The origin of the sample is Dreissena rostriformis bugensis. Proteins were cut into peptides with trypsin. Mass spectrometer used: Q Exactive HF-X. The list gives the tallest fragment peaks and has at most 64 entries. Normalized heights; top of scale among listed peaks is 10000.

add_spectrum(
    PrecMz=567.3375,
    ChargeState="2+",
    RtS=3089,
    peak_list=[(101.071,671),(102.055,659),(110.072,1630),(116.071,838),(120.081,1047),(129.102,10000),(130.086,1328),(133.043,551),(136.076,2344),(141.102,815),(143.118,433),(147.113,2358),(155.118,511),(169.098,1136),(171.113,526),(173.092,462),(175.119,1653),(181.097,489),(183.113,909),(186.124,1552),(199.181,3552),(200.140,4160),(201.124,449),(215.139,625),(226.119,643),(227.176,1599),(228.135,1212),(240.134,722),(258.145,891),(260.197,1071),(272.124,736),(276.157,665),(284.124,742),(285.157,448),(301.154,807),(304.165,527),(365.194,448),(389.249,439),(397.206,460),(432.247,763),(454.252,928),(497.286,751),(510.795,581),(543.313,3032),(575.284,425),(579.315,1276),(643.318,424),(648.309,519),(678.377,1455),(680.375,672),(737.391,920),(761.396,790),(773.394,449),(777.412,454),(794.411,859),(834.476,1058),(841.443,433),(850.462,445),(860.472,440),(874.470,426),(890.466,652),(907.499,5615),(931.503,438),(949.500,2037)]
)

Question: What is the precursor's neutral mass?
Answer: Neutral mass: 1132.660 Da; formula: (m/z − 1.00728) × 2.

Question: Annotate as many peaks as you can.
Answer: 147.113 -> y1 +K, 260.197 -> y2 +I, 543.313 -> y5 +PGE, 680.375 -> y6 +H, 794.411 -> y7 +N, 907.499 -> y8 +L, 454.252 -> y8++, 510.795 -> y9++ +I, 227.176 -> b2 +II, 874.470 -> b8, 129.102 -> y1-H2O, 130.086 -> y1-NH3, 890.466 -> y8-NH3, 199.181 -> a2, 284.124 -> int. PGE, 365.194 -> int. LNH, 397.206 -> int. PGEI, 102.055 -> imm E, 110.072 -> imm H

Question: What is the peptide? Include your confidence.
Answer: IILNHPGEIK
Certainty: 99%

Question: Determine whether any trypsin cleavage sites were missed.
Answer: Zero missed sites.

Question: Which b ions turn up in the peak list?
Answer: b2 and b8.